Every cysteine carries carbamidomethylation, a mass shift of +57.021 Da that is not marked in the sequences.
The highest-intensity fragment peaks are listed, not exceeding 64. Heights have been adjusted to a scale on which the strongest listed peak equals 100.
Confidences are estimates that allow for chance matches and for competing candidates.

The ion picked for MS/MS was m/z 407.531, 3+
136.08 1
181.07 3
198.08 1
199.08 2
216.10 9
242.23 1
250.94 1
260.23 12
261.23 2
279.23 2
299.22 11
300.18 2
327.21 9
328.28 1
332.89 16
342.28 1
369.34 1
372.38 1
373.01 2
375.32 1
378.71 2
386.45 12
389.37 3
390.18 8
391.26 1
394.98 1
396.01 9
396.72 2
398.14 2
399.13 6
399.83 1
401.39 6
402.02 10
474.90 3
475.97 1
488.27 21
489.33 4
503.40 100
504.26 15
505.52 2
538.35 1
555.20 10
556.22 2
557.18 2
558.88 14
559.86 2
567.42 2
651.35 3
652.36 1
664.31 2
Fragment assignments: {"y5 2+": 332.89, "y6 2+": 401.39, "y7 2+": 474.90, "y8 2+": 503.40, "b2": 216.10, "b5": 557.18}
Likeliest peptide: SQGFHPWFSK
Conf.: 95%
Mods: none
Share of listed intensity explained: 41%
Bonds covered: 4 of 9
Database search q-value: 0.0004

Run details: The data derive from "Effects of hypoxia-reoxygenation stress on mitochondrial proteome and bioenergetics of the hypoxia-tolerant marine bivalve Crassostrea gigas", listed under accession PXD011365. Species: Magallana gigas. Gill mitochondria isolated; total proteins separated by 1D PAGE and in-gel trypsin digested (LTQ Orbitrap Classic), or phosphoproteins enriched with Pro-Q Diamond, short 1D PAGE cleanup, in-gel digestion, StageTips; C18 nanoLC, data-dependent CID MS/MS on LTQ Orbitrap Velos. Recorded for this sample: material: gill mitochondria; extract: phosphoprotein-enriched mitochondrial proteins. Cleavage enzyme: trypsin. Fragment m/z values are accurate only to about 0.5.